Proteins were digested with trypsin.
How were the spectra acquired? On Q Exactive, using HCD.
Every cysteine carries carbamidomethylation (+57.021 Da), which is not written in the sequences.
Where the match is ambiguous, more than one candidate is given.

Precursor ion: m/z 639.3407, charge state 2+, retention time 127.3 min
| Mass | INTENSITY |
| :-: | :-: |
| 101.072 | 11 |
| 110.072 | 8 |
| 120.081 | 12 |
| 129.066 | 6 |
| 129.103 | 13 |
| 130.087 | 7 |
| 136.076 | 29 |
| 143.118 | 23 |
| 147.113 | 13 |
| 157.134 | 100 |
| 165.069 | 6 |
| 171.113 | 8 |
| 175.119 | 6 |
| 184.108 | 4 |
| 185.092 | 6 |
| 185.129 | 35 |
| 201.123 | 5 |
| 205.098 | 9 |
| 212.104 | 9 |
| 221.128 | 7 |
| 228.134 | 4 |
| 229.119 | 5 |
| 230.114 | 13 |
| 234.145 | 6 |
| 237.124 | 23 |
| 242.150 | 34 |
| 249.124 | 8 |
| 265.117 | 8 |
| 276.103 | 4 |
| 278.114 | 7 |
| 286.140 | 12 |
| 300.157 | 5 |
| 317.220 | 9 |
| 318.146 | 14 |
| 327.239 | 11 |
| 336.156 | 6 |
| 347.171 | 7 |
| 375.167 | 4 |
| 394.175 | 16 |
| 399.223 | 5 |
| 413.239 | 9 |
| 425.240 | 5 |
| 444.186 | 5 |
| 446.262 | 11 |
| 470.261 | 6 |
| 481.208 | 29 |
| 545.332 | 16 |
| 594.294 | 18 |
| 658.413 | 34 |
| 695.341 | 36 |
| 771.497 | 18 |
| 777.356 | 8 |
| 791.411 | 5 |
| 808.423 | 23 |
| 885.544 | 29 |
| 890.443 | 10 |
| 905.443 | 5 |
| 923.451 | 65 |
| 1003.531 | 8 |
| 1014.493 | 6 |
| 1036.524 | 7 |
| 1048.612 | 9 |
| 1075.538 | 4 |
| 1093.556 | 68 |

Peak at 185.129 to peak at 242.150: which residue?
The peaks are 57.021 apart, matching glycine (G) with residue mass 57.021.

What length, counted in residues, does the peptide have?
Number of residues: 12.

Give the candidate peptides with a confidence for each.
1. AIGIDLTLSCSK - 0.99

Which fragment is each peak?
129.10 is y1-H2O, 130.09 is y1-NH3, 143.12 is internal-IG-CO, 147.11 is y1, 157.13 is a2, 171.11 is internal-IG, 185.13 is b2, 201.12 is internal-LS, 229.12 is internal-ID, 234.15 is y2, 242.15 is b3, 286.14 is internal-GID, 394.18 is y3, 399.22 is internal-IGID, 470.26 is b5, 481.21 is y4, 594.29 is y5, 695.34 is y6, 808.42 is y7, 905.44 is y8-H2O, 923.45 is y8, 1075.54 is y10-H2O, 1093.56 is y10
Likely interfering peptide: GATYNIIVEAVK (2+, m/z 639.36): 129.07 is b2, 230.11 is b3, 317.22 is y3, 446.26 is y4, 545.33 is y5, 658.41 is y6, 771.50 is y7, 885.54 is y8